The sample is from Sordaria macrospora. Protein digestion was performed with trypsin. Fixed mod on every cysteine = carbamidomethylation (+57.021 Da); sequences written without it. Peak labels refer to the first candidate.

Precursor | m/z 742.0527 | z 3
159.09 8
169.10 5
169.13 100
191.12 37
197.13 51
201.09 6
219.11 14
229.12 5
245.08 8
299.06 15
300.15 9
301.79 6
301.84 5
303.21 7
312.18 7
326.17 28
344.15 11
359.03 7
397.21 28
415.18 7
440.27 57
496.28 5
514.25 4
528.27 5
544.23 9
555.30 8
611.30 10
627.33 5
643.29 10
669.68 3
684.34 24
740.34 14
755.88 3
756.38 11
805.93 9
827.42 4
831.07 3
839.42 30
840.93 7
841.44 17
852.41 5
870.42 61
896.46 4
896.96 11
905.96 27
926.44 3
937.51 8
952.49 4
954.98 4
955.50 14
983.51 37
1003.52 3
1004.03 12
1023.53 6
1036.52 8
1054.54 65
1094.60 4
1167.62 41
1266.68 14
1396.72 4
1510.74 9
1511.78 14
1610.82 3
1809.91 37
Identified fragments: 303.21 [y2+], 440.27 [y3+], 555.30 [y4+], 684.34 [y5+], 870.42 [y6+], 983.51 [y7+], 1054.54 [y8+], 1167.62 [y9+], 1266.68 [y10+], 1510.74 [y12+], 755.88 [y12++], 840.93 [y14++], 1809.91 [y15+], 954.98 [y16++], 1003.52 [y17++], 219.11 [b2+], 852.41 [y6-H2O+], 1036.52 [y8-H2O+], 896.46 [y15-H2O++], 896.96 [y15-NH3++], 191.12 [a2+], 169.10 [internal AP], 169.13 [internal PV-CO], 197.13 [internal PV], 201.09 [internal EA], 229.12 [internal VE], 245.08 [internal DE], 300.15 [internal VEA], 326.17 [internal PVE], 344.15 [internal VDE], 415.18 [internal EAVD], 496.28 [internal PVEAV], 611.30 [internal PVEAVD], 159.09 [immonium W]
Suggested sequence: FAPVEAVDEVIALWEDHRK (99%)
Chemical formula: C102H154N26O30 | Theoretical neutral mass: 2223.1324 Da | Precursor error: +1.7 ppm | Intensity explained: 71% | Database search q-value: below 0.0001 | Source protein: serine--tRNA ligase (SMACR_07013, A0A8S8ZA81) | Organism: Sordaria macrospora | Neutral mass: 2223.136 Da